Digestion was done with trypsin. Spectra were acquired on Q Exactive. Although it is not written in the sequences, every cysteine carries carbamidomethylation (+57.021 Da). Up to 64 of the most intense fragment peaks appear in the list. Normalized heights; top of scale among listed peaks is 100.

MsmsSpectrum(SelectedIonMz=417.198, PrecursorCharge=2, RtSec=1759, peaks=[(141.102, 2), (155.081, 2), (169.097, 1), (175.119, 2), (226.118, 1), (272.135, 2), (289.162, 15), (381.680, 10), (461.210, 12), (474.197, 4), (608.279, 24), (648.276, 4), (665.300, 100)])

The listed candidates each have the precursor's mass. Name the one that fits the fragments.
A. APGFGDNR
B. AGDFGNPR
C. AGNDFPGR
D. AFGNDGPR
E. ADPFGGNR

(A)
A count of matched b and y ions gives 8 for A, 2 for B, 2 for C, 2 for D and 3 for E.

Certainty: very high
Fragment ions:
665.300  y6
608.279  y5
289.162  y2
461.210  y4
381.680  y7++
648.276  y6-NH3
474.197  int(PGFGD)
141.102  a2
272.135  y2-NH3
155.081  int(PG)
175.119  y1
169.097  b2
226.118  b3